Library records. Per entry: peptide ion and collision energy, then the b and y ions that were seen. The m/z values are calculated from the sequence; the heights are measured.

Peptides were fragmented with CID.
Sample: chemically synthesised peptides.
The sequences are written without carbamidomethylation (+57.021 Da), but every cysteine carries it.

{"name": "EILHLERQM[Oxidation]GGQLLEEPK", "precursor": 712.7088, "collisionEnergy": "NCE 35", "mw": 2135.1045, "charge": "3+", "mz": [243.134, 244.166, 247.142, 308.171, 356.218, 368.205, 373.208, 428.742, 446.256, 457.253, 493.277, 502.251, 510.285, 559.282, 583.803, 606.361, 612.314, 615.335, 623.311, 640.824, 701.361, 704.854, 728.419, 735.404, 761.396, 765.883, 817.938, 822.425, 856.477, 890.954, 891.505, 913.499, 947.496, 970.520, 1004.038, 1019.563, 1117.556, 1166.599, 1223.620, 1245.614, 1280.642, 1401.715, 1408.700, 1521.784], "intensity": [4, 23, 1, 1, 3, 1, 5, 1, 2, 1, 9, 8, 3, 2, 4, 10, 5, 10, 5, 7, 56, 10, 6, 6, 11, 37, 10, 100, 6, 68, 68, 4, 66, 10, 1, 1, 2, 1, 1, 1, 1, 2, 1, 1], "label": ["b_2", "y_2", "b_4++", "y_5++", "b_3", "b_6++", "y_3", "y_7++", "b_7++", "y_8++", "b_4", "y_4", "b_8++", "y_10++", "b_9++", "b_5", "b_10++", "y_5", "y_11++", "b_11++", "y_12++", "b_12++", "y_6", "b_6", "b_13++", "y_13++", "b_14++", "y_14++", "y_7", "y_15++", "b_7", "y_8", "y_16++", "y_9", "y_17++", "b_8", "y_10", "b_9", "b_10", "y_11", "b_11", "y_12", "b_12", "b_13"]}

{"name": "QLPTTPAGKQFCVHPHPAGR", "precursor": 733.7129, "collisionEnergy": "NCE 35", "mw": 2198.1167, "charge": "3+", "mz": [232.140, 242.150, 269.148, 303.178, 317.675, 339.203, 386.204, 400.230, 435.738, 440.250, 537.289, 541.298, 585.319, 589.288, 634.342, 638.351, 665.335, 709.388, 717.365, 745.875, 766.409, 771.401, 781.394, 783.398, 829.920, 831.925, 870.469, 880.444, 894.504, 900.454, 930.968, 948.981, 984.499, 1013.010, 1022.563, 1030.500, 1036.036, 1169.631, 1177.568, 1329.662, 1428.730, 1799.901], "intensity": [1, 4, 1, 1, 3, 2, 3, 9, 1, 2, 5, 5, 4, 4, 30, 4, 3, 2, 13, 4, 1, 6, 4, 5, 100, 4, 2, 9, 2, 1, 5, 3, 2, 4, 2, 2, 2, 1, 1, 1, 1, 1], "label": ["y_2", "b_2", "y_5++", "y_3", "y_6++", "b_3", "y_7++", "y_4", "y_8++", "b_4", "y_5", "b_5", "b_11++", "y_10++", "y_6", "b_6", "b_12++", "b_7", "y_12++", "y_13++", "b_8", "y_7", "y_14++", "b_14++", "y_15++", "b_15++", "y_8", "y_16++", "b_9", "b_16++", "y_17++", "b_17++", "b_18++", "b_19++", "b_10", "y_9", "y_19++", "b_11", "y_10", "b_12", "b_13", "b_16"]}

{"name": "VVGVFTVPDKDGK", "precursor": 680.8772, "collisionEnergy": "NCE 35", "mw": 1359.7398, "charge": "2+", "mz": [199.144, 204.134, 256.166, 319.161, 330.172, 355.234, 379.706, 430.230, 447.256, 502.302, 503.764, 553.298, 562.283, 579.314, 581.809, 603.350, 607.824, 631.343, 659.336, 702.419, 758.404, 799.471, 859.452, 914.498, 1006.520, 1042.593, 1105.589, 1157.620, 1162.610, 1214.642, 1261.679], "intensity": [4, 7, 15, 4, 3, 12, 1, 3, 16, 7, 8, 8, 2, 1, 72, 11, 1, 18, 100, 9, 24, 1, 52, 4, 96, 1, 3, 31, 21, 2, 1], "label": ["b_2", "y_2", "b_3", "y_3", "y_6++", "b_4", "y_7++", "y_8++", "y_4", "b_5", "y_9++", "y_10++", "y_5", "b_11++", "y_11++", "b_6", "b_12++", "y_12++", "y_6", "b_7", "y_7", "b_8", "y_8", "b_9", "y_9", "b_10", "y_10", "b_11", "y_11", "b_12", "y_12"]}

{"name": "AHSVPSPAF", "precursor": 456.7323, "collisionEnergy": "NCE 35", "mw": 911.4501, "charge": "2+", "mz": [166.086, 198.106, 209.103, 237.123, 290.148, 296.135, 334.176, 338.674, 374.193, 395.204, 421.208, 421.214, 492.257, 518.261, 579.289, 617.329, 676.341, 704.361, 747.378, 841.420], "intensity": [99, 1, 1, 2, 1, 1, 52, 20, 35, 23, 6, 6, 2, 28, 51, 1, 1, 4, 100, 1], "label": ["y_1", "b_4++", "b_2", "y_2", "b_6++", "b_3", "y_3", "b_7++", "b_8++", "b_4", "y_4", "y_8++", "b_5", "y_5", "b_6", "y_6", "b_7", "y_7", "b_8", "y_8"]}

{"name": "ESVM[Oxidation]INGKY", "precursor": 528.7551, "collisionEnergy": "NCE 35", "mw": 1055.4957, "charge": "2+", "mz": [182.081, 217.082, 241.124, 310.176, 316.150, 367.198, 371.184, 420.718, 438.218, 463.186, 464.234, 481.241, 576.270, 594.325, 690.313, 741.360, 747.334, 840.428, 875.429, 927.460], "intensity": [63, 2, 1, 13, 3, 64, 12, 52, 66, 11, 16, 100, 10, 60, 8, 32, 6, 41, 28, 1], "label": ["y_1", "b_2", "y_4++", "y_2", "b_3", "y_3", "y_6++", "y_7++", "b_8++", "b_4", "y_8++", "y_4", "b_5", "y_5", "b_6", "y_6", "b_7", "y_7", "b_8", "y_8"]}

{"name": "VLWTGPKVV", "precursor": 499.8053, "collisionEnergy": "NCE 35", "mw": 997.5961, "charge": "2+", "mz": [213.160, 217.155, 221.655, 250.166, 345.250, 391.732, 393.729, 399.239, 441.266, 442.302, 450.271, 499.324, 500.287, 557.308, 600.372, 654.361, 782.456, 786.451, 881.524, 899.535], "intensity": [32, 7, 1, 1, 3, 6, 28, 18, 65, 18, 5, 1, 1, 9, 49, 1, 25, 100, 50, 4], "label": ["b_2", "y_2", "y_4++", "y_5++", "y_3", "b_7++", "y_7++", "b_3", "b_8++", "y_4", "y_8++", "y_5", "b_4", "b_5", "y_6", "b_6", "b_7", "y_7", "b_8", "y_8"]}

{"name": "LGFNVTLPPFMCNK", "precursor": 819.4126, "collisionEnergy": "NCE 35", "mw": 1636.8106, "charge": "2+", "mz": [261.156, 318.181, 421.186, 432.224, 447.204, 531.293, 552.227, 554.270, 632.340, 660.826, 699.295, 734.360, 745.424, 796.348, 842.477, 893.401, 1006.485, 1086.598, 1107.533, 1206.601, 1217.639, 1320.644, 1377.669, 1491.712, 1524.734], "intensity": [1, 1, 2, 1, 1, 4, 3, 1, 5, 1, 1, 2, 35, 3, 1, 100, 9, 3, 22, 3, 2, 1, 1, 1, 1], "label": ["y_2", "b_3", "y_3", "b_4", "y_7++", "b_5", "y_4", "y_9++", "b_6", "y_11++", "y_5", "y_12++", "b_7", "y_6", "b_8", "y_7", "y_8", "b_10", "y_9", "y_10", "b_11", "y_11", "b_12", "b_13", "y_13"]}

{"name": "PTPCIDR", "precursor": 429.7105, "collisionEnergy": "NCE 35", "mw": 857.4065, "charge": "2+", "mz": [175.119, 199.108, 282.134, 290.146, 296.160, 330.660, 381.184, 403.230, 456.191, 563.261, 569.275, 660.313, 684.302, 761.361], "intensity": [2, 27, 1, 1, 1, 58, 5, 1, 1, 2, 1, 100, 2, 2], "label": ["y_1", "b_2", "y_4++", "y_2", "b_3", "y_5++", "y_6++", "y_3", "b_4", "y_4", "b_5", "y_5", "b_6", "y_6"]}

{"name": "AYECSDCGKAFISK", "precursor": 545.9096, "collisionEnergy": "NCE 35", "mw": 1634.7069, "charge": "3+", "mz": [174.118, 234.145, 235.108, 247.652, 283.171, 347.218, 347.229, 364.150, 375.729, 455.744, 494.297, 524.181, 556.774, 565.334, 611.213, 636.789, 693.429, 701.310, 701.792, 726.240, 745.308, 750.451, 782.842, 886.271, 910.482, 943.292, 1025.508, 1071.387, 1112.541, 1142.424, 1289.493], "intensity": [1, 1, 9, 1, 1, 1, 1, 2, 1, 4, 1, 1, 5, 1, 1, 18, 2, 100, 100, 1, 1, 1, 4, 1, 1, 1, 1, 1, 1, 1, 1], "label": ["y_3++", "y_2", "b_2", "y_4++", "y_5++", "y_6++", "y_3", "b_3", "y_7++", "y_8++", "y_4", "b_4", "y_10++", "y_5", "b_5", "y_11++", "y_6", "y_12++", "b_12++", "b_6", "b_13++", "y_7", "y_13++", "b_7", "y_8", "b_8", "y_9", "b_9", "y_10", "b_10", "b_11"]}

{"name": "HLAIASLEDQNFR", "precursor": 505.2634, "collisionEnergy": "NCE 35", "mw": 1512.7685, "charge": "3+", "mz": [175.119, 218.619, 251.150, 253.658, 282.648, 297.174, 322.187, 340.162, 353.716, 404.683, 418.237, 435.271, 436.230, 461.225, 475.751, 506.309, 539.780, 540.259, 564.289, 593.341, 596.801, 679.316, 688.862, 706.425, 808.358, 835.467, 921.442, 950.494, 1008.474, 1078.553, 1079.512, 1192.596], "intensity": [8, 1, 2, 1, 6, 6, 33, 34, 38, 30, 96, 12, 42, 27, 20, 1, 12, 8, 31, 56, 21, 100, 14, 57, 65, 24, 1, 3, 1, 1, 1, 1], "label": ["y_1", "y_3++", "b_2", "b_5++", "y_4++", "b_6++", "y_2", "y_5++", "b_7++", "y_6++", "b_8++", "b_4", "y_3", "y_7++", "b_9++", "b_5", "b_10++", "y_9++", "y_4", "b_6", "y_10++", "y_5", "y_12++", "b_7", "y_6", "b_8", "y_7", "b_9", "y_8", "b_10", "y_9", "y_10"]}

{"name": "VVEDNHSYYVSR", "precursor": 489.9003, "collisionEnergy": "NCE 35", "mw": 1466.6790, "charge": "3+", "mz": [175.119, 181.113, 199.144, 262.151, 328.187, 344.177, 347.661, 361.219, 387.693, 391.177, 443.214, 472.709, 513.244, 524.283, 554.241, 557.257, 570.757, 603.775, 635.278, 647.291, 684.813, 687.346, 694.315, 774.378, 781.348, 911.437, 944.411, 1025.480, 1107.474, 1140.507], "intensity": [1, 1, 11, 1, 1, 1, 1, 2, 1, 1, 1, 3, 4, 3, 1, 1, 10, 1, 100, 1, 20, 1, 1, 1, 1, 1, 1, 1, 1, 1], "label": ["y_1", "y_3++", "b_2", "y_2", "b_3", "y_5++", "b_6++", "y_3", "y_6++", "b_7++", "b_4", "b_8++", "y_8++", "y_4", "b_9++", "b_5", "y_9++", "b_10++", "y_10++", "b_11++", "y_11++", "y_5", "b_6", "y_6", "b_7", "y_7", "b_8", "y_8", "b_9", "y_9"]}

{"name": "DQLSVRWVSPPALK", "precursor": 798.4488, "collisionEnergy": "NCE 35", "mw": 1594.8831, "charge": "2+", "mz": [244.093, 260.197, 331.234, 356.224, 357.177, 428.287, 443.233, 444.209, 449.263, 525.340, 527.314, 536.283, 543.277, 576.848, 584.809, 612.372, 620.364, 633.336, 668.854, 676.906, 699.378, 711.440, 725.396, 740.935, 885.458, 897.519, 984.526, 1053.620, 1071.558, 1152.689, 1168.611, 1239.721, 1265.664, 1336.701, 1352.805, 1449.785], "intensity": [2, 2, 1, 1, 2, 8, 1, 1, 1, 39, 2, 1, 1, 2, 3, 19, 4, 7, 10, 7, 7, 3, 8, 100, 4, 6, 31, 21, 68, 3, 1, 6, 1, 13, 2, 16], "label": ["b_2", "y_2", "y_3", "y_7++", "b_3", "y_4", "b_7++", "b_4", "y_8++", "y_5", "y_9++", "b_9++", "b_5", "y_10++", "b_10++", "y_6", "y_11++", "b_11++", "b_12++", "y_12++", "b_6", "y_7", "b_13++", "y_13++", "b_7", "y_8", "b_8", "y_9", "b_9", "y_10", "b_10", "y_11", "b_11", "b_12", "y_12", "b_13"]}

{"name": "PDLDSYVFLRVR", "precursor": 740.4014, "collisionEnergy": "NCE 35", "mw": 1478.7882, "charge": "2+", "mz": [213.087, 274.187, 326.171, 395.258, 430.288, 441.198, 476.790, 520.306, 528.230, 543.373, 577.819, 603.811, 634.362, 653.346, 690.441, 691.293, 691.875, 789.509, 790.362, 937.430, 952.573, 1039.605, 1050.514, 1154.632, 1206.615, 1267.716, 1305.684, 1382.743], "intensity": [1, 2, 2, 2, 1, 5, 1, 65, 2, 2, 2, 2, 100, 1, 3, 5, 5, 2, 2, 1, 1, 4, 1, 1, 3, 1, 5, 1], "label": ["b_2", "y_2", "b_3", "y_6++", "y_3", "b_4", "y_7++", "y_8++", "b_5", "y_4", "y_9++", "b_10++", "y_10++", "b_11++", "y_5", "b_6", "y_11++", "y_6", "b_7", "b_8", "y_7", "y_8", "b_9", "y_9", "b_10", "y_10", "b_11", "y_11"]}

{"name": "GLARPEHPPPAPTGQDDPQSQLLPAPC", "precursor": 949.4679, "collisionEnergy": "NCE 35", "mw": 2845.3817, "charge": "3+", "mz": [276.101, 347.138, 381.206, 398.251, 444.191, 478.259, 526.785, 557.275, 562.304, 610.830, 624.346, 661.354, 670.359, 689.865, 753.894, 761.405, 798.418, 811.408, 868.921, 885.450, 917.448, 955.511, 981.477, 1013.508, 1024.993, 1052.564, 1089.022, 1110.561, 1123.601, 1145.564, 1202.106, 1225.076, 1225.588, 1250.633, 1286.151, 1303.127, 1321.701, 1340.615, 1378.723, 1525.695, 1621.808, 1723.796, 1736.835], "intensity": [6, 1, 1, 1, 9, 1, 1, 2, 1, 1, 1, 1, 1, 1, 1, 3, 1, 1, 5, 1, 1, 1, 1, 1, 1, 1, 2, 2, 1, 9, 100, 1, 1, 2, 76, 1, 1, 1, 1, 1, 1, 1, 1], "label": ["y_2", "y_3", "b_7++", "b_4", "y_4", "b_9++", "b_10++", "y_5", "b_11++", "b_12++", "b_6", "b_13++", "y_6", "b_14++", "b_15++", "b_7", "y_7", "b_16++", "b_17++", "y_8", "b_18++", "b_9", "b_19++", "y_9", "b_20++", "b_10", "b_21++", "y_10", "b_11", "b_22++", "b_23++", "y_23++", "y_11", "b_24++", "b_25++", "y_24++", "b_13", "y_12", "b_14", "y_14", "b_16", "y_16", "b_17"]}